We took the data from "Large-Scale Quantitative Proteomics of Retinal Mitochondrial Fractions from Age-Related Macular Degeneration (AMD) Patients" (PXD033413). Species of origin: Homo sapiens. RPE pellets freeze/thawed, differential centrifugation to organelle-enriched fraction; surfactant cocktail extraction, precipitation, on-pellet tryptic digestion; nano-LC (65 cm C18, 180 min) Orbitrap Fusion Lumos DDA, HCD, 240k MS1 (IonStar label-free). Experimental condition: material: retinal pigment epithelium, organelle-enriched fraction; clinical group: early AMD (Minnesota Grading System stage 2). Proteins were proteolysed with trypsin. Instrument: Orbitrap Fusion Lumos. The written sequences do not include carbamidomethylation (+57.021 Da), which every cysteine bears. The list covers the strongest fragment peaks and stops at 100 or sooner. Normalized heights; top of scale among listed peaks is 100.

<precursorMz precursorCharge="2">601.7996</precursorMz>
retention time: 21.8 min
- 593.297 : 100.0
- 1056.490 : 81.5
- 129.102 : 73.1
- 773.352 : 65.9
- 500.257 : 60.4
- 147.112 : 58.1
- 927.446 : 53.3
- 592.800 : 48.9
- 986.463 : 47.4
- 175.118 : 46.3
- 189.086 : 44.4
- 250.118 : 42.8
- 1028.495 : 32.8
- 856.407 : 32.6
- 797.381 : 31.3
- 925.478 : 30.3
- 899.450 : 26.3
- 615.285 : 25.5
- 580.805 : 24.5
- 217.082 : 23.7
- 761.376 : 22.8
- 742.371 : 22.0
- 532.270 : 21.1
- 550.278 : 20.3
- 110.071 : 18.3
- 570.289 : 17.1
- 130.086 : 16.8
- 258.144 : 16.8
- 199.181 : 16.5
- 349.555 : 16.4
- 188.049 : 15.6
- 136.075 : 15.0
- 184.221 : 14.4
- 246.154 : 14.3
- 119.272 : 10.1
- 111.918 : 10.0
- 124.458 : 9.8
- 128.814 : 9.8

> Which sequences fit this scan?
RMGPGATAGGAEK (99%)

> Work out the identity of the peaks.
1056.490 is b12; 129.102 is y1-H2O; 147.112 is y1; 927.446 is b11; 592.800 is precursor-H2O^2+; 1028.495 is y12-H2O; 856.407 is b10; 899.450 is a11; 761.376 is y9; 742.371 is b8; 532.270 is y6; 570.289 is b6; 130.086 is y1-NH3; 258.144 is y2-H2O

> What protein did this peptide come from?
Ras-related protein Rab-1A (RAB1A, P62820), residues 175 to 187.